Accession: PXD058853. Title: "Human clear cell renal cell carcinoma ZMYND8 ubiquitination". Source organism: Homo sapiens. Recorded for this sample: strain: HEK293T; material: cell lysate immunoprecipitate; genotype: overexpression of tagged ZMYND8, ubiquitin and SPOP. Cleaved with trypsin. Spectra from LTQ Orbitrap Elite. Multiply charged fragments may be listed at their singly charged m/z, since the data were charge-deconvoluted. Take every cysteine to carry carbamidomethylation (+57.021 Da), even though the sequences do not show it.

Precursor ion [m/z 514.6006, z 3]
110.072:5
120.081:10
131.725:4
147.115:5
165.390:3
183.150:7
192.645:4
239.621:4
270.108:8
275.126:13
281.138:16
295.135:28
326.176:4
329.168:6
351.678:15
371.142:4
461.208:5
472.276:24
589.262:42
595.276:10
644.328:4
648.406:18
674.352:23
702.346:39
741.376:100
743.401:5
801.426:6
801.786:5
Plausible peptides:
1) HHWQIVPGDPLDK, probability 0.99
Modifications: none | Monoisotopic mass: 1540.7787 Da | Taxon: Homo sapiens | Measured neutral mass: 1540.780 Da | Order taken from the database: G8-D9, P10-D12
Marked peaks: 110.072 [Imm-H], 147.115 [y1], 270.108 [int PGD], 275.126 [b2], 295.135 [b4++], 351.678 [b5++], 461.208 [b3], 472.276 [y4], 589.262 [b4], 595.276 [int PGDPLD], 644.328 [y6], 674.352 [a5], 702.346 [b5], 741.376 [y7], 801.426 [b6]